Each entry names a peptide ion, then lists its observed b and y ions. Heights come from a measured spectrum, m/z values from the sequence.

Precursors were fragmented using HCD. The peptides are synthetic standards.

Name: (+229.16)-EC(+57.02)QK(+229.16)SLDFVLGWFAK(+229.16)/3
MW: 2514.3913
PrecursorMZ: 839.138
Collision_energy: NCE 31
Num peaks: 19
376.28 40 y1
447.31 25 y2
502.78 4 b4²⁺
546.30 8 b5²⁺
594.38 38 y3
602.84 12 b6²⁺
660.36 100 b7²⁺
733.89 51 b8²⁺
780.46 20 y4
783.42 87 b9²⁺
837.48 61 y5
868.48 50 b11²⁺
950.57 42 y6
961.52 18 b12²⁺
1035.05 14 b13²⁺
1049.63 8 y7
1070.57 11 b14²⁺
1079.10 5 y14²⁺
1196.70 23 y8

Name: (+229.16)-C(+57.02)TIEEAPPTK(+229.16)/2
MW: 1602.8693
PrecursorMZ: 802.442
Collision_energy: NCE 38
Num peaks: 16
376.28 17 y1
390.20 22 b1
477.32 4 y2
491.25 24 b2
574.38 22 y3
604.33 14 b3
671.43 100 y4
733.38 24 b4
742.47 17 y5
862.42 44 b5
871.51 5 y6
933.45 32 b6
1000.55 6 y7
1030.51 2 b7
1113.64 2 y8
1214.68 2 y9

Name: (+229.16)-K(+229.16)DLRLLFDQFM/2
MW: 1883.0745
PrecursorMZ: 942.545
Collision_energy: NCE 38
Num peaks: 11
150.06 7 y1
297.13 6 y2
587.43 13 b1
599.41 9 b6²⁺
672.94 6 b7²⁺
702.46 66 b2
730.46 100 b8²⁺
794.48 14 b9²⁺
868.02 4 b10²⁺
1182.63 42 y9
1297.66 3 y10

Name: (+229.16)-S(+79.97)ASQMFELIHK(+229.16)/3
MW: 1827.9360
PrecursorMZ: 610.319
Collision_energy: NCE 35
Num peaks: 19
257.17 72 y2²⁺
313.71 15 y3²⁺
376.28 56 y1
397.17 4 b1
434.78 3 y5²⁺
468.21 1 b2
508.31 2 y6²⁺
513.33 100 y2
555.24 2 b3
626.42 27 y3
683.30 16 b4
739.50 9 y4
814.34 24 b5
868.55 5 y5
961.41 4 b6
1015.61 2 y6
1090.45 13 b7
1203.53 6 b8
1316.62 2 b9

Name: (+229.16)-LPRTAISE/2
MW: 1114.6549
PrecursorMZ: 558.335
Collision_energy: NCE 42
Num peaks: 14
148.06 35 y1
235.09 71 y2
343.25 100 b1
348.18 3 y3
349.23 17 b4²⁺
384.75 36 b5²⁺
440.31 4 b2
441.29 17 b6²⁺
484.81 20 b7²⁺
676.36 3 y6
697.46 5 b4
768.49 7 b5
773.42 65 y7
881.58 3 b6

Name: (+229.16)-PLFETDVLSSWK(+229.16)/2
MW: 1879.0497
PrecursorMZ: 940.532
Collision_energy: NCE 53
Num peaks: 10
327.22 25 b1
376.28 37 y1
440.31 100 b2
562.36 7 y2
587.38 37 b3
649.39 6 y3
716.42 24 b4
736.42 4 y4
817.47 6 b5
932.49 39 b6

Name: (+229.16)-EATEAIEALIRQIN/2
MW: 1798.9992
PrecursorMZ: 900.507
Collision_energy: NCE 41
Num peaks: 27
133.06 10 y1
246.14 3 y2
359.21 100 b1
374.20 2 y3
430.25 48 b2
530.30 11 y4
531.30 30 b3
643.39 5 y5
660.34 59 b4
713.91 28 b11²⁺
731.38 87 b5
756.47 4 y6
777.94 16 b12²⁺
827.51 20 y7
834.48 7 b13²⁺
844.46 33 b6
956.55 7 y8
973.50 35 b7
1044.54 36 b8
1069.64 4 y9
1140.67 10 y10
1157.63 13 b9
1269.72 7 y11
1270.71 7 b10
1370.76 4 y12
1441.80 5 y13
1554.87 1 b12

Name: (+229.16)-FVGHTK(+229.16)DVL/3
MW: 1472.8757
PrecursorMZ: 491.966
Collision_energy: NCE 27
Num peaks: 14
132.10 8 y1
231.17 8 y2
335.70 100 b4²⁺
377.24 54 b1
386.22 54 b5²⁺
471.28 23 y6²⁺
476.31 8 b2
533.33 85 b3
564.85 15 b6²⁺
622.36 38 b7²⁺
670.39 23 b4
671.90 15 b8²⁺
703.46 31 y4
804.50 62 y5

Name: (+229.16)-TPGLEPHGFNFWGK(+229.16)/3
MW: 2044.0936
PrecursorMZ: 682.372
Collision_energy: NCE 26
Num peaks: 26
331.22 21 b1
376.28 6 y1
433.30 45 y2
481.27 42 b7²⁺
485.29 2 b3
509.78 39 b8²⁺
542.79 2 y7²⁺
583.31 33 b9²⁺
598.38 7 b4
611.32 6 y8²⁺
619.38 49 y3
640.34 45 b10²⁺
659.85 100 y9²⁺
713.87 46 b11²⁺
724.37 1 y10²⁺
727.42 82 b5
766.44 19 y4
806.91 11 b12²⁺
824.47 4 b6
835.42 3 b13²⁺
857.95 12 y13²⁺
880.49 17 y5
961.53 5 b7
1027.56 6 y6
1084.58 18 y7
1221.64 2 y8

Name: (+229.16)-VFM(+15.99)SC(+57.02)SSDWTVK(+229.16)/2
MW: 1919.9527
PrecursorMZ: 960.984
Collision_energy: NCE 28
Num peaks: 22
329.24 75 b1
376.28 100 y1
475.34 26 y2
476.31 31 b2
576.39 26 y3
623.34 18 b3
710.37 5 b4
762.47 93 y4
796.87 3 y11²⁺
877.50 8 y5
957.44 6 b6
964.53 11 y6
1044.47 2 b7
1051.56 10 y7
1159.50 31 b8
1211.59 10 y8
1298.62 14 y9
1345.58 4 b9
1445.66 3 y10
1446.62 4 b10
1545.69 4 b11
1592.73 9 y11

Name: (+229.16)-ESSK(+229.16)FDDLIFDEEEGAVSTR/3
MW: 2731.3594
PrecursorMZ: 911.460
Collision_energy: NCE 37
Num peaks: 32
175.12 11 y1
276.17 3 y2
359.21 9 b1
363.20 5 y3
445.77 4 b4²⁺
446.24 3 b2
462.27 3 y4
519.31 3 b5²⁺
576.82 36 b6²⁺
590.33 16 y6
634.33 100 b7²⁺
690.87 31 b8²⁺
719.37 9 y7
747.42 19 b9²⁺
820.95 5 b10²⁺
848.41 8 y8
878.46 14 b11²⁺
942.99 4 b12²⁺
977.45 16 y9
1007.51 3 b13²⁺
1072.03 1 b14²⁺
1092.48 8 y10
1100.55 3 y17²⁺
1136.06 1 b16²⁺
1152.63 1 b6
1187.58 2 y19²⁺
1239.55 12 y11
1267.66 2 b7
1279.63 2 b19²⁺
1352.63 3 y12
1465.72 5 y13
1580.74 2 y14